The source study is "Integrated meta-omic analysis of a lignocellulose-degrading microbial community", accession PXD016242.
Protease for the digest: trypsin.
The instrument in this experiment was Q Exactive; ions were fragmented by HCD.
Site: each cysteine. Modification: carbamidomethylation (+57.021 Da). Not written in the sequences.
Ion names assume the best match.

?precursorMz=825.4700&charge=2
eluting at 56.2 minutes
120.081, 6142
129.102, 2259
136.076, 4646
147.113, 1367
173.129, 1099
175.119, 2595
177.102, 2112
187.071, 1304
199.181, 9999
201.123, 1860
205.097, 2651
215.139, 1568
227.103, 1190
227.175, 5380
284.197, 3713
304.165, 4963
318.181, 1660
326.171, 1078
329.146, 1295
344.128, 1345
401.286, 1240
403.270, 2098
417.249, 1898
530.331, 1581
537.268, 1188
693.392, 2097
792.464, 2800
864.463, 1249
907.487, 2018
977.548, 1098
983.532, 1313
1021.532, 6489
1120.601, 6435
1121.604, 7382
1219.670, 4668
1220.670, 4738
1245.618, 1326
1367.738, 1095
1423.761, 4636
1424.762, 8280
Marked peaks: y1 +R = 175.119, y3 +II = 401.286, y5 +YE = 693.392, y6 +V = 792.464, y7 +D = 907.487, y8 +N = 1021.532, y10 +VV = 1219.670, y12 +GF = 1423.761, b2 +LI = 227.175, b3 +G = 284.197, b5 +FV = 530.331, b10 = 1120.601, a2 = 199.181, int. GF-CO = 177.102, int. GF = 205.097, int. GFV = 304.165, int. IGF = 318.181, int. VND = 329.146, int. IGFV = 417.249, immonium F = 120.081, immonium Y = 136.076, b10 13C = 1121.604, y10 13C = 1220.670
Interpretation: LIGFVVNDVYEIIR, confident
Modifications: none
Theoretical neutral mass: 1648.9188 Da
Precursor mass error: +4.0 ppm
Explained intensity: 75%
Bonds covered: 11 of 13
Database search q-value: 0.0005
Protein match: CheW protein (Cthe_0878, A3DDT3)
Taxon: Acetivibrio thermocellus
Measured neutral mass: 1648.925 Da